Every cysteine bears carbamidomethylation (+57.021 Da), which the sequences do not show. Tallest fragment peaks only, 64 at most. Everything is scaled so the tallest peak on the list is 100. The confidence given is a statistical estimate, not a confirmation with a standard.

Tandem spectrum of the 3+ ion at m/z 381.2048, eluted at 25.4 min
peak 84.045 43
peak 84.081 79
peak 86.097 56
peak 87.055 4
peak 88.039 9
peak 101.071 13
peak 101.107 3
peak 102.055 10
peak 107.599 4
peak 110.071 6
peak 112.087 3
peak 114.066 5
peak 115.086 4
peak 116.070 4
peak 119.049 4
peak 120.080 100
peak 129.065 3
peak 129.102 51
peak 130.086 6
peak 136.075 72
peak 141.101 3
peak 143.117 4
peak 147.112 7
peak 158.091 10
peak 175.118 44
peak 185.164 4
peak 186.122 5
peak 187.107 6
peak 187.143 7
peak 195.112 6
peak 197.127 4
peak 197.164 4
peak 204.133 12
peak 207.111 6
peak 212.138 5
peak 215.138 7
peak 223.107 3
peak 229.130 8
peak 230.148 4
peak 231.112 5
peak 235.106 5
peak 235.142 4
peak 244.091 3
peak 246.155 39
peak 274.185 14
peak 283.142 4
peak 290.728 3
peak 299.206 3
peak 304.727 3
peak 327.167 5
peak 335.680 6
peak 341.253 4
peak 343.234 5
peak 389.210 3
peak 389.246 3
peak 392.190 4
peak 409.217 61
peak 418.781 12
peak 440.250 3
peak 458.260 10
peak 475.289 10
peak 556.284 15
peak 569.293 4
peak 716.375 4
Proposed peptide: KTLDQFYAR [firm]
Chemical formula: C52H80N14O15; Calculated monoisotopic mass: 1140.5928 Da; Backbone bonds with an ion: 7 of 8; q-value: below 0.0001; From protein: Vacuolar proton pump subunit B (PHATRDRAFT_24978, B7FQQ8); Protein positions: 483-491; Neutral mass: 1140.593 Da
Assigned peaks: 175.118 y1; 246.155 y2; 409.217 y3; 556.284 y4; 230.148 b2; 343.234 b3; 458.260 b4; 158.091 y1-NH3; 229.130 y2-NH3; 392.190 y3-NH3; 212.138 b2-H2O; 440.250 b4-H2O; 569.293 b5-NH3; 101.107 a1; 187.143 int(TL-CO); 197.127 int(TL-H2O); 207.111 int(YA-CO); 215.138 int(TL); 235.106 int(YA); 244.091 int(DQ); 84.045 imm. Q-NH3; 84.081 imm. K-NH3; 86.097 imm. L/I; 88.039 imm. D; 101.071 imm. Q; 112.087 imm. R-NH3; 120.080 imm. F; 136.075 imm. Y

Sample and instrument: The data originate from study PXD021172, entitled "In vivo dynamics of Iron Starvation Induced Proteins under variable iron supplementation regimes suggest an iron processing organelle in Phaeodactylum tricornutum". The sample comes from Phaeodactylum tricornutum. Experimental condition: material: cells. Proteolytic enzyme: trypsin. Instrument of acquisition: Q Exactive Plus.